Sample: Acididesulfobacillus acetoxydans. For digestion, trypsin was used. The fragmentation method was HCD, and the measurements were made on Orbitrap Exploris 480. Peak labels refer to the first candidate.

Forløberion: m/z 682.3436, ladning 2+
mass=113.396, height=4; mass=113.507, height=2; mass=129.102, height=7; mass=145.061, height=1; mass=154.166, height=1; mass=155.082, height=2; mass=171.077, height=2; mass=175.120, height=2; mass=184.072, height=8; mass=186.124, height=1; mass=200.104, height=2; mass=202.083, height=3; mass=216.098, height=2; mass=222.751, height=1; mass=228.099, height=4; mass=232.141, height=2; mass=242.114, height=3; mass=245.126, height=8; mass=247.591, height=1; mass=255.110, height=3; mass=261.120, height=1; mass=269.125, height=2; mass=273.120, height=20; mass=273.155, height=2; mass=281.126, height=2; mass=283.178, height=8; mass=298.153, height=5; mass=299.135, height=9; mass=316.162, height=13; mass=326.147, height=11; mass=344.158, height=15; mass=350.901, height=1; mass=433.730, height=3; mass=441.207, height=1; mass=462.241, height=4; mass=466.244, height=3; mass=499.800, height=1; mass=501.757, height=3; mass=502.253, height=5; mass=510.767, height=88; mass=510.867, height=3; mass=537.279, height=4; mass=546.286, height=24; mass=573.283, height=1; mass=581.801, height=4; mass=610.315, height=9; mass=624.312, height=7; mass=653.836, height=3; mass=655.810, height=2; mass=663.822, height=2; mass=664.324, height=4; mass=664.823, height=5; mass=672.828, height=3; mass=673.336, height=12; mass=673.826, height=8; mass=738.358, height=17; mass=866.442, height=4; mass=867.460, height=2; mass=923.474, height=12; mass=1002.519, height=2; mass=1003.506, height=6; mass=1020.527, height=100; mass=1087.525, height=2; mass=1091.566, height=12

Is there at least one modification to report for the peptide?
Negative.

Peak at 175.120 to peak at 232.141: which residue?
Delta = 57.021; match: glycine (G) (residue mass 57.021).

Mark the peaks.
b2 at 145.061, PG internal at 155.082, y1 at 175.120, b3-H2O at 184.072, GK internal at 186.124, GAA internal at 200.104, b3 at 202.083, SGA internal at 216.098, y2 at 232.141, a4 at 245.126, b4-H2O at 255.110, b4 at 273.120, PGK internal at 283.178, a5 at 316.162, b5-H2O at 326.147, b5 at 344.158, y8++ at 433.730, b6 at 441.207, y9++ at 462.241, y4 at 466.244, y10-H2O++ at 501.757, y10-NH3++ at 502.253, y10++ at 510.767, y5 at 537.279, y11++ at 546.286, y12++ at 581.801, y13++ at 610.315, y6 at 624.312, y14++ at 653.836, precursor-H2O++ at 673.336, precursor-NH3++ at 673.826, y7 at 738.358, y9 at 923.474, y10-H2O at 1002.519, y10-NH3 at 1003.506, y10 at 1020.527, y11 at 1091.566

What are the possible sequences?
GSGAAPGKNSASFGR [0.99]

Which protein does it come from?
ATPase, AAA-type, core (DEACI_2611, A0A8S0X5U7), residues 36 to 50.